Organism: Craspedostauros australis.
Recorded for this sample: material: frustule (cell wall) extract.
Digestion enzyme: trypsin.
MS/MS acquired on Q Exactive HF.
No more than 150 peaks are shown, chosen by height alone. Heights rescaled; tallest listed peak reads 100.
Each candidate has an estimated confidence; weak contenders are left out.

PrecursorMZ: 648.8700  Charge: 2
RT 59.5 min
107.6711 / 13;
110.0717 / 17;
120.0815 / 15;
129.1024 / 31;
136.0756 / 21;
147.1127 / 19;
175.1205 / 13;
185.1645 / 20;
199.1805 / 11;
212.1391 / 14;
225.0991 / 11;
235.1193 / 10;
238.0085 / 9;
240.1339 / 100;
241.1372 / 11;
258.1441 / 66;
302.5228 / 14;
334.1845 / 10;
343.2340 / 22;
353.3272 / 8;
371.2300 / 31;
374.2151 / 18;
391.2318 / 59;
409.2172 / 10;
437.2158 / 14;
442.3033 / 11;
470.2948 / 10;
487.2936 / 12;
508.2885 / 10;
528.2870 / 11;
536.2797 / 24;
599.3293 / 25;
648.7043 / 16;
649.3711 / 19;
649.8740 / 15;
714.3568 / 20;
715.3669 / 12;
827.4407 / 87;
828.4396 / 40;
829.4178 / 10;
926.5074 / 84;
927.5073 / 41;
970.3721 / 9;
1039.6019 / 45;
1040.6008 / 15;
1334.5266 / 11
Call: GSIIVIDAHPFK (confidence 0.99)
Modified residues: none; Monoisotopic mass: 1295.7238 Da; Intensity explained: 72%; Cleavages seen: 8 of 11; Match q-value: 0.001; Organism: Craspedostauros australis; Order not fixed by the main ion series: G1-I3, P10-F11
Explained peaks: H immonium (110.0717), F immonium (120.0815), y1-H2O (129.1024), y1 (147.1127), internal HP (235.1193), b3-H2O (240.1339), b3-H2O isotope (241.1372), b3 (258.1441), a4 (343.2340), b4 (371.2300), y3 (391.2318), internal IDAH (437.2158), a5 (442.3033), b5 (470.2948), y4 (528.2870), y5 (599.3293), y6 (714.3568), y7 (827.4407), y7 isotope (828.4396), y8 (926.5074), y8 isotope (927.5073), y9 (1039.6019), y9 isotope (1040.6008)